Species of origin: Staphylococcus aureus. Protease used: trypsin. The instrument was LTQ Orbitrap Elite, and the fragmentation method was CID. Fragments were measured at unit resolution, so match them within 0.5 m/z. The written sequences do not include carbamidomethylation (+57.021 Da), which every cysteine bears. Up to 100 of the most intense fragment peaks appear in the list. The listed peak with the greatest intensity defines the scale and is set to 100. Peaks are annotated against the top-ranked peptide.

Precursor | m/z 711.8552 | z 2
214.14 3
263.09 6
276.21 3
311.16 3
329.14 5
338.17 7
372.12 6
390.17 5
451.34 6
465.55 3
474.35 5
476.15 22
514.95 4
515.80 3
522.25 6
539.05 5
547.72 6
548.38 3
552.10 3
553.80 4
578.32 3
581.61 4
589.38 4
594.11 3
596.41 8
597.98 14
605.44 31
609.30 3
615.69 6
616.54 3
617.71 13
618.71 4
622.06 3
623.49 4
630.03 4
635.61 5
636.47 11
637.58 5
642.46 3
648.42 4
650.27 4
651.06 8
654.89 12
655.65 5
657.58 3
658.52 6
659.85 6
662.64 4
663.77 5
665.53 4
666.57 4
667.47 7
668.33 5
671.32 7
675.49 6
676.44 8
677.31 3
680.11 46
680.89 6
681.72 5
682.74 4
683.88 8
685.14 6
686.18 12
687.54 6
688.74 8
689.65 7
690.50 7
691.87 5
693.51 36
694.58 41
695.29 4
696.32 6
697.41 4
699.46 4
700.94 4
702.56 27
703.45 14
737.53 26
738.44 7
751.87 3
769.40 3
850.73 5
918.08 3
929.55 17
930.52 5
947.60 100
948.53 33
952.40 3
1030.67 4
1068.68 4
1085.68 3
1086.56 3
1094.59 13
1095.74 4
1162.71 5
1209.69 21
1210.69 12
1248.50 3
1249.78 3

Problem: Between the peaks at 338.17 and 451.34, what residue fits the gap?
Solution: The separation is 113.17, consistent with leucine or isoleucine (L/I) at residue mass 113.08.

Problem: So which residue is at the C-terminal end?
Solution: R, arginine.

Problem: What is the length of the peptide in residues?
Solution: 12 residues long.

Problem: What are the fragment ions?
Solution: 338.17 is y2 +YR, 451.34 is y3 +L, 522.25 is y4 +A, 636.47 is y5 +N, 737.53 is y6 +T, 947.60 is y8 +PI, 1094.59 is y9 +M[+15.9949], 1209.69 is y10 +D, 605.44 is y10 2+, 654.89 is y11 2+ +V, 214.14 is b2 +NV, 329.14 is b3 +D, 476.15 is b4 +M[+15.9949], 686.18 is b6 +PI, 1085.68 is b10, 929.55 is y8-H2O, 596.41 is y10-H2O 2+, 311.16 is b3-H2O, 769.40 is b7-H2O, 637.58 is y5 iso1, 738.44 is y6 iso1, 948.53 is y8 iso1, 1095.74 is y9 iso1, 1210.69 is y10 iso1

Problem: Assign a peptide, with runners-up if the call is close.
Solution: NVDM[+15.9949]PITNALYR (0.99)

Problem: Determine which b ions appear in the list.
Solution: b2, b3, b4, b6 and b10.